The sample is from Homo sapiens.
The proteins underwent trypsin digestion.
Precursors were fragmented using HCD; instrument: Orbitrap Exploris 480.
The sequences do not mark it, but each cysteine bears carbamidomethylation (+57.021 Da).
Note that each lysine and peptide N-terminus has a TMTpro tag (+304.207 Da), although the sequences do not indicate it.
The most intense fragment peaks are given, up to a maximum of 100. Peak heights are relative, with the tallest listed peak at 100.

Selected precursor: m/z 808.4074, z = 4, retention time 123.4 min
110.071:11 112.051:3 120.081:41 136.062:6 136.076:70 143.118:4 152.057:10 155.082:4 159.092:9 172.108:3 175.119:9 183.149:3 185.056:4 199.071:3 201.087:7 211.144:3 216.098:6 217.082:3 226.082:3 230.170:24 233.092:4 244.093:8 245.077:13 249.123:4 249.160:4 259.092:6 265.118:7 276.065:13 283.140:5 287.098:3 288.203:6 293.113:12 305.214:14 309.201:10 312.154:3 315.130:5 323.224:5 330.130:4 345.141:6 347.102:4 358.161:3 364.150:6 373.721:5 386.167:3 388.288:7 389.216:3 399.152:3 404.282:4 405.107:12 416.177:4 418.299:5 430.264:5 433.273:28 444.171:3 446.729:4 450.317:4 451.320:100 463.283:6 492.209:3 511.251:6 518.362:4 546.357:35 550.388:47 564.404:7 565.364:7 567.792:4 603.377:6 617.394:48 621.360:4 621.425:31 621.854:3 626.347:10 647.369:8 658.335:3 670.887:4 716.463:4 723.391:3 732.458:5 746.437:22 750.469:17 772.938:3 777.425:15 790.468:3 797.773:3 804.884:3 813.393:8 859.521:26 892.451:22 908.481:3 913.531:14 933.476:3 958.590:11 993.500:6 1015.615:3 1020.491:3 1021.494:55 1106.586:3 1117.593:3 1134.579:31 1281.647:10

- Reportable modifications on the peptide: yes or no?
  No, none to report.

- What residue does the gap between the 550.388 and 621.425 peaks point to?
  Here the gap is 71.037, a match for alanine (A) with its residue mass of 71.037.

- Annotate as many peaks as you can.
  120.08 immonium F; 136.08 immonium Y; 201.09 internal EA; 216.10 internal TN; 217.08 internal DE-CO; 226.08 internal NE-H2O; 244.09 internal NE; 245.08 internal DE; 249.12 internal FT; 259.09 internal EE; 265.12 internal EY-CO; 276.07 internal CD; 293.11 internal EY; 305.21 cleaved tag; 315.13 internal NEA; 330.13 internal EAE; 345.14 internal TNE; 347.10 internal ACD; 358.16 internal DEL; 364.15 internal YEA; 405.11 internal CDE; 416.18 internal TNEA; 433.27 b1+; 444.17 internal NEAE; 451.32 y1+; 492.21 internal FTNE; 518.36 a2+; 546.36 b2+; 550.39 y2+; 617.39 b3+; 621.43 y3+; 732.46 y4-H2O+; 750.47 y4+; 777.43 b4+; 892.45 b5+; 913.53 y5+; 993.50 a6+; 1021.49 b6+; 1106.59 a7+; 1134.58 b7+; 1281.65 b8+

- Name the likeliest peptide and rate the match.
  QIACDELFTNEAEEYSLYEAVK
Confidence: 0.99